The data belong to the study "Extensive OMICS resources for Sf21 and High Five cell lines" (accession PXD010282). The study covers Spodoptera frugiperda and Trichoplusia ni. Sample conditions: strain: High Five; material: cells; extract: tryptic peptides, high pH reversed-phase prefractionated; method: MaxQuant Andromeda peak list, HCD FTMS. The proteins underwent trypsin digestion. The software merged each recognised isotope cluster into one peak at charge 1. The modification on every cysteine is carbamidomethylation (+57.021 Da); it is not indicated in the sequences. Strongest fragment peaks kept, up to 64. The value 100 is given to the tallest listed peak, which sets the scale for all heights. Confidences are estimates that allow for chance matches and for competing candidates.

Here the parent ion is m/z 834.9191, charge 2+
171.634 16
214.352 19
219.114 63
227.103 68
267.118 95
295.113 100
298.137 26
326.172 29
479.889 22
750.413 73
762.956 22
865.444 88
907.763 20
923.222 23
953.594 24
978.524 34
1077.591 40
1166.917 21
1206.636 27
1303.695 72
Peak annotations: PE internal = 227.103, a2 = 267.118, b2 = 295.113, APE internal = 298.137, PEV internal = 326.172, y7 = 750.413, y8 = 865.444, y9 = 978.524, y10 = 1077.591, y11 = 1206.636, y12 = 1303.695
Sequence: YMAPEVLDGAINFTK (99%)
Modifications: none; Chemical formula: C76H117N17O23S; Error: +0.5 ppm; Share of listed intensity explained: 74%; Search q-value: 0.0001; Observed mass: 1667.824 Da; Stretches of unproven order: Y1-M2, G9-K15